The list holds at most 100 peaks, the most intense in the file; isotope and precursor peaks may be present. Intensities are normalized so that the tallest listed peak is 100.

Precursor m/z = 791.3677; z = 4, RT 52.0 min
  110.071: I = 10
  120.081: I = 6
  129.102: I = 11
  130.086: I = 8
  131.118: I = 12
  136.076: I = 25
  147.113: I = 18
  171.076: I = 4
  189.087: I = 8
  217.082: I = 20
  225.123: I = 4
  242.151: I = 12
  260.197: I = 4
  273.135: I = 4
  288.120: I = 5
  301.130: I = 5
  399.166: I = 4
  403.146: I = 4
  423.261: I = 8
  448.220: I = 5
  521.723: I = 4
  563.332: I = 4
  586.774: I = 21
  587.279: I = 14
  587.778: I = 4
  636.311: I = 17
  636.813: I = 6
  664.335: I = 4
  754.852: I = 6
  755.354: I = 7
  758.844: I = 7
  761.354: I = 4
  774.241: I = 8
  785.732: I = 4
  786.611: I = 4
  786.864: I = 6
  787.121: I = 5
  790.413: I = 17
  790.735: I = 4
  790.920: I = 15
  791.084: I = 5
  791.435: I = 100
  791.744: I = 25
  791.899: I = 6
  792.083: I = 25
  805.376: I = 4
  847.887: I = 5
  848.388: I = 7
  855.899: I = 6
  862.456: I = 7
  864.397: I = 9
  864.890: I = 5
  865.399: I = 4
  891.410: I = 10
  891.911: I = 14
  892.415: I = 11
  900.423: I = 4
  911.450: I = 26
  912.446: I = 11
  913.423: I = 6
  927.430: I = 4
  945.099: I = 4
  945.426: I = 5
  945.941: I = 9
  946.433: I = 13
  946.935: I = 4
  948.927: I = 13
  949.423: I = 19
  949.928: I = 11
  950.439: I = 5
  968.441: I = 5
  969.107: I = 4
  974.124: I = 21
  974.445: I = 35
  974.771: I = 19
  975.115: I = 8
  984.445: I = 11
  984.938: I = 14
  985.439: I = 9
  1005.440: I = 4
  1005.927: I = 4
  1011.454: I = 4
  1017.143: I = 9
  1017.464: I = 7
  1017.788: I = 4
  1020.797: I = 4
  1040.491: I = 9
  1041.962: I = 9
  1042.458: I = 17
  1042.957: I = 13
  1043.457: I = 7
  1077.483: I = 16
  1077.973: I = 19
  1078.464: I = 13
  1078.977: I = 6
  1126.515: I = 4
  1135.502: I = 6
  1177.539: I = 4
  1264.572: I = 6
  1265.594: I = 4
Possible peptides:
1) IQSHSRGEYNVYSTFQSHEPEFDYLK via the M+1 peak	0.85
Modifications: none; Chemical formula: C142H201N37O46; Intensity explained: 33%; Observed mass: 3161.442 Da (M+1 peak); Order not shown by the fragments: I1-Q2, H4-E8, Y9-N10, T14-Q16, P20-D23
Matched peaks: {"147.113": "y1", "260.197": "y2", "423.261": "y3", "911.450": "y7", "1040.491": "y8", "1177.539": "y9", "1264.572": "y10", "864.397": "y14(2+)", "945.941": "y15(2+)", "945.099": "y23(3+)", "974.124": "y24(3+)", "242.151": "b2", "448.220": "b8(2+)", "586.774": "b10(2+)", "636.311": "b11(2+)", "761.354": "b13(2+)", "129.102": "y1-18", "130.086": "y1-17", "855.899": "y14-17(2+)", "225.123": "b2-17", "984.445": "b17-17(2+)", "786.611": "p-18(4+)", "786.864": "p-17(4+)", "110.071": "H immonium", "120.081": "F immonium", "136.076": "Y immonium", "587.279": "b10(2+)+i", "587.778": "b10(2+)+2i", "636.813": "b11(2+)+i", "787.121": "p-17(4+)+i", "912.446": "y7+i", "945.426": "y23(3+)+i", "984.938": "b17-17(2+)+i", "985.439": "b17-17(2+)+2i"}

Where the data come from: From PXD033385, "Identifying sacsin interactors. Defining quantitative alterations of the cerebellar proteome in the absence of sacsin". The study's record names Homo sapiens and Mus musculus. Protease used: trypsin. Fragmentation was done with HCD.